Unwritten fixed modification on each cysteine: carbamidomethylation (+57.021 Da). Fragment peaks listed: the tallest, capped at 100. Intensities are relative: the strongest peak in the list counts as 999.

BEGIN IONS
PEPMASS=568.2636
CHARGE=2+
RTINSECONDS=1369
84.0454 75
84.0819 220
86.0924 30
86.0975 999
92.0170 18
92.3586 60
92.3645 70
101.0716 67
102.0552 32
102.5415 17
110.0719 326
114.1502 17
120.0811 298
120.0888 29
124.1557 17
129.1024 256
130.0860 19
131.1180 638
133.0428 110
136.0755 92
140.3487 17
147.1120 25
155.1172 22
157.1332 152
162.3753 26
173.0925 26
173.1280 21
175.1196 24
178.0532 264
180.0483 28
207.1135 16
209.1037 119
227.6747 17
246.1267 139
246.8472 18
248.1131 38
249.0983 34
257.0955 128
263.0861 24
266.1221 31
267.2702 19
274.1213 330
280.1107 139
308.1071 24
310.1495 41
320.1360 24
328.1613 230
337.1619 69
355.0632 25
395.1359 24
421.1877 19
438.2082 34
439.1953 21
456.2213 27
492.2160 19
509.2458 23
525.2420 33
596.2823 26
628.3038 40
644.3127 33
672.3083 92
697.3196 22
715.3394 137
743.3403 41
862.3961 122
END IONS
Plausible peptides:
#1 LCFSTAQHAT - high
Error: -0.1 ppm; Share of listed intensity explained: 57%; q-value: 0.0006; Neutral mass: 1134.513 Da; Residues whose order the peaks leave open: L1-C2, T5-A6, H8-T10
Ion assignments:
| m/z | ion |
|---|---|
| 84.0454 | Q-NH3 immonium |
| 86.0975 | L/I immonium |
| 101.0716 | Q immonium |
| 102.0552 | y1-H2O |
| 110.0719 | H immonium |
| 120.0811 | F immonium |
| 133.0428 | C(cam) immonium |
| 173.0925 | y2-H2O |
| 209.1037 | HA internal |
| 246.1267 | a2 |
| 266.1221 | QH internal |
| 274.1213 | b2 |
| 280.1107 | CF-CO internal |
| 308.1071 | CF internal |
| 310.1495 | y3-H2O |
| 328.1613 | y3 |
| 337.1619 | AQH internal |
| 395.1359 | CFS internal |
| 421.1877 | b3 |
| 438.2082 | y4-H2O |
| 439.1953 | y4-NH3 |
| 456.2213 | y4 |
| 509.2458 | y5-H2O |
| 628.3038 | y6 |
| 697.3196 | y7-H2O |
| 715.3394 | y7 |
| 862.3961 | y8 |

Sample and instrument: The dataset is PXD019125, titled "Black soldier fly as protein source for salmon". This one is from Salmo salar. Sample conditions: material: skin mucus; time: 7 weeks of feeding. Proteins were proteolysed with trypsin. Instrument: Q Exactive, HCD.